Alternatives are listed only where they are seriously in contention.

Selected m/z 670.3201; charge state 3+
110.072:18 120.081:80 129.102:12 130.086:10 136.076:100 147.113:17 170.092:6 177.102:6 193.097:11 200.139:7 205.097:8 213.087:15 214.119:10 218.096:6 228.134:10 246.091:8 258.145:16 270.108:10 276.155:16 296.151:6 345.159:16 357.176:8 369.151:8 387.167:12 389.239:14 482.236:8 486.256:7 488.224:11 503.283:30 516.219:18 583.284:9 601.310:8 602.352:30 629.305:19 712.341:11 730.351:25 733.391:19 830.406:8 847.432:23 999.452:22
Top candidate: FGSSHITPDGYNMVNLEK
Conf.: secure
Elemental formula: C88H133N23O29S
Mass error: +1.2 ppm
Explained intensity: 92%
Bond coverage: 12 of 17
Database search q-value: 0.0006
Measured neutral mass: 2007.938 Da
Order not fixed by the main ion series: F1-G2, S3-H5, P8-G10
Fragment assignments:
mz,ion
110.07,imm(H)
120.08,imm(F)
129.10,y1-H2O
130.09,y1-NH3
136.08,imm(Y)
147.11,y1
177.10,a2
200.14,int(NL-CO)
205.10,b2
213.09,int(PD)
214.12,int(VN)
218.10,int(NM-CO)
228.13,int(NL)
246.09,int(NM)
258.15,y2-H2O
270.11,int(PDG)
276.16,y2
345.16,int(NMV)
357.18,int(NLE)
369.15,int(GSSH)
389.24,y3
486.26,y4-NH3
488.22,a5
503.28,y4
516.22,b5
601.31,a6
602.35,y5
629.31,b6
712.34,b7-H2O
730.35,b7
733.39,y6
830.41,y7-NH3
847.43,y7
999.45,b10

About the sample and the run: Organisms in this study: Spodoptera frugiperda and Trichoplusia ni. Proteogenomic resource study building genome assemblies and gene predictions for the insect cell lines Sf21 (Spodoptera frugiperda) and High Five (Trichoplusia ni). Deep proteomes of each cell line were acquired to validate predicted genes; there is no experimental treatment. The proteins underwent trypsin digestion. Peaks come from MaxQuant's processed lists, in which most multiply charged fragments are given as 1+.